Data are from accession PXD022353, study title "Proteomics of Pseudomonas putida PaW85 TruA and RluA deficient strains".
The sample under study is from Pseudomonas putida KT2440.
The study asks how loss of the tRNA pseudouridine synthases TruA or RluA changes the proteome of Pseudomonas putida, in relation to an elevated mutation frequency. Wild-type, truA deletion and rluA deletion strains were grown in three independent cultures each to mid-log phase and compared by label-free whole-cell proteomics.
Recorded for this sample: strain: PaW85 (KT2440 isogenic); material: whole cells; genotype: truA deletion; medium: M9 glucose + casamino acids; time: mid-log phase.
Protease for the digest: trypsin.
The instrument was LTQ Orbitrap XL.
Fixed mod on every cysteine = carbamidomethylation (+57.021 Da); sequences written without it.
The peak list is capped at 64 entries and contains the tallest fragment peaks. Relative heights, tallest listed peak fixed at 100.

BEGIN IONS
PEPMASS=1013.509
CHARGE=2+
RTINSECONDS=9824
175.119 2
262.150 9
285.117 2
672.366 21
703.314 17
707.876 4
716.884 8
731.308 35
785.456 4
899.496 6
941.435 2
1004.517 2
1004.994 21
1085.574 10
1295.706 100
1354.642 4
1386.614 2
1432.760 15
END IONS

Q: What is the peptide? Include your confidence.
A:
1) NSTYQHPIWNLPAIESR 99%

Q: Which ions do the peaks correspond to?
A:
ion	m/z
y1	175.119
y2	262.150
b3-H2O	285.117
y6	672.366
a6	703.314
y12-H2O 2+	707.876
y12 2+	716.884
b6	731.308
y7	785.456
y8	899.496
b8	941.435
parent-H2O 2+	1004.517
parent-NH3 2+	1004.994
y9	1085.574
y11	1295.706
b11	1354.642
y12	1432.760

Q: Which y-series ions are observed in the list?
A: y1, y2, y6, y7, y8, y9, y11 and y12.